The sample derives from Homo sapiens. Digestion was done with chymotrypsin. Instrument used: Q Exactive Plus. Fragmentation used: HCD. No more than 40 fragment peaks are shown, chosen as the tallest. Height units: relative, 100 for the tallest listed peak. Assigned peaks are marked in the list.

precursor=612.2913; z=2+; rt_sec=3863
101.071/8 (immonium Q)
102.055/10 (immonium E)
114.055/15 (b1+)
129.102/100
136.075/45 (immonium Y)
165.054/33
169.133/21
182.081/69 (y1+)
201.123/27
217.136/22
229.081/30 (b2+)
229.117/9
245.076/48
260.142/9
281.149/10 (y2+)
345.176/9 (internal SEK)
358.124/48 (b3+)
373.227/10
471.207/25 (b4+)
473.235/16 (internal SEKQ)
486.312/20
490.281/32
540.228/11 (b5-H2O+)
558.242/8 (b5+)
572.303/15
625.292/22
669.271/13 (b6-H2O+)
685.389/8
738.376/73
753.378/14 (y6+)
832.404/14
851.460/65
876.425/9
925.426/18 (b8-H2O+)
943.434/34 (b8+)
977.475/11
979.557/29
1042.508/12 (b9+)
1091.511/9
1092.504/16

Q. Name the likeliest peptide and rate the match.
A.
1. (+42.01)-ADELSEKQVY | 99%
Likely also present: LMKILTERGY (2+, m/z 612.34): b3+ 373.227, b4+ 486.312, y5+ 625.292, y6+ 738.376, y7+ 851.460, y8+ 979.557